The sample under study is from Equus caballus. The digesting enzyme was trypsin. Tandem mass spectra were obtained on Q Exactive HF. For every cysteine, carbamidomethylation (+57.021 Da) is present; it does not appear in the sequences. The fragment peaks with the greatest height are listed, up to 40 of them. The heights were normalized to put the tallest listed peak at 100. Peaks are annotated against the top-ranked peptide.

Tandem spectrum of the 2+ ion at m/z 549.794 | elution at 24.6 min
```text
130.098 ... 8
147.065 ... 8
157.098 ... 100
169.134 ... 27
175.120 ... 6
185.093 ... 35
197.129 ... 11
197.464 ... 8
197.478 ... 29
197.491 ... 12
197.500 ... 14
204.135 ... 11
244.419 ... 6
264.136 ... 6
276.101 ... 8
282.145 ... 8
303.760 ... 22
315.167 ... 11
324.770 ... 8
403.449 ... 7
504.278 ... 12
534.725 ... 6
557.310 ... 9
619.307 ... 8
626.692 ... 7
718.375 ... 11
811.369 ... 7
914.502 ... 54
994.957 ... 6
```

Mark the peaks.
204.135 [y2 +GK], 504.278 [y5 +TAQ], 619.307 [y6 +D], 718.375 [y7 +V], 914.502 [y9 +PV], 185.093 [b2 +SP], 282.145 [b3 +P], 315.167 [y3-17], 264.136 [b3-18], 157.098 [a2], 169.134 [int. PV-28], 197.129 [int. PV]

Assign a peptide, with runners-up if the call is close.
SPPVVDTAQGK [99%]

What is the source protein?
Carboxylic ester hydrolase (LOC100050992, A0A3Q2HQV6), residues 67 to 77 (other genes whose proteins hold it: 5).

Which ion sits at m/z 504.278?
What appears at m/z 504.278 is y5, namely the last 5 residues (TAQGK), charge 1+.